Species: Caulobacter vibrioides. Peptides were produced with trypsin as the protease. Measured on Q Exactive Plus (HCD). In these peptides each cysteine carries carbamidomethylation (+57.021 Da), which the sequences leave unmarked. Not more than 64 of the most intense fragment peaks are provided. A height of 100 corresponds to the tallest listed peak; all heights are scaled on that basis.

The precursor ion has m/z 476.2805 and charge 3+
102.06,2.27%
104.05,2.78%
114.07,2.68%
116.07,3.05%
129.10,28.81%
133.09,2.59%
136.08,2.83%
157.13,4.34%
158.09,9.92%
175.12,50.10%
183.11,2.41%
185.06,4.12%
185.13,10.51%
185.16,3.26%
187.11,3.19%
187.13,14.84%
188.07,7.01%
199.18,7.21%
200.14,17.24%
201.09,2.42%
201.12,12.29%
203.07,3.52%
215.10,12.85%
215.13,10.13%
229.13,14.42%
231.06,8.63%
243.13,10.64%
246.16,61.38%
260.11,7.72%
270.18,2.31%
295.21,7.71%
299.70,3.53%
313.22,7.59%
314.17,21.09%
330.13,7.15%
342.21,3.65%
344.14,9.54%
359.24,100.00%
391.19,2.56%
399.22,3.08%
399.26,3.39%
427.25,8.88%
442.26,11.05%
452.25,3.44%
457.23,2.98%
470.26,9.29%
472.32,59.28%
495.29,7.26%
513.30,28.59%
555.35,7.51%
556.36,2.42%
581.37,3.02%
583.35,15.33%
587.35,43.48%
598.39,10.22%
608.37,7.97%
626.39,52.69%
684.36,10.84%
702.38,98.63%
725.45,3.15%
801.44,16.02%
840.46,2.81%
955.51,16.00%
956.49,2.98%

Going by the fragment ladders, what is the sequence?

Precursor record: m/z 476.2805 | charge 3+ | neutral mass 1425.820 Da.

The y ladder begins at 19.018 (water plus a proton) and is read from the C-terminus:
y1 175.12: +156.10 = R
y2 246.16: +71.04 = A
y3 359.24: +113.08 = L/I
y4 472.32: +113.08 = L/I
y5 587.35: +115.03 = D
y6 702.38: +115.03 = D
y7 801.44: +99.06 = V
MH+ - last y ion: 625.39 = a gap of unknown composition

Here is the b series, read from the N-terminus and starting from a proton (1.007):
b2 200.14: +199.13 = a gap, perhaps A + K
b3 313.22: +113.08 = L/I
b4 442.26: +129.04 = E
b5 513.30: +71.04 = A
b6 626.39: +113.09 = L/I
b7 725.45: +99.06 = V
b9 955.51: +230.06 = possibly D + D

So far the sequence reads [199.13]LEALVDDLLAR, with masses in place of the unread parts. L is written for L/I.

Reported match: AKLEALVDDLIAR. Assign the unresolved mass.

AK accounts for the 199.13 gap (calc. 199.132).
Its calculated mass is 1425.819 Da, and the precursor gives 1425.820.

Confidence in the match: near certain, 99%
Fragment matches:
- y1, 175.12
- y2, 246.16
- y3, 359.24
- y4, 472.32
- y5, 587.35
- y6, 702.38
- y7, 801.44
- b2, 200.14
- b3, 313.22
- b4, 442.26
- b5, 513.30
- b6, 626.39
- b7, 725.45
- b9, 955.51
- y1-NH3, 158.09
- y2-NH3, 229.13
- y3-NH3, 342.21
- y6-H2O, 684.36
- b2-NH3, 183.11
- b3-H2O, 295.21
- b5-H2O, 495.29
- b6-H2O, 608.37
- a6, 598.39
- int AL-CO, 157.13
- int AL, 185.13
- int VD-CO, 187.11
- int EA, 201.09
- int DD-CO, 203.07
- int VD, 215.10
- int DD, 231.06
- int LE, 243.13
- int LEA, 314.17
- int VDD, 330.13
- int DDL, 344.14
- int LEAL, 427.25
- int DDLI, 457.23
- imm(E), 102.06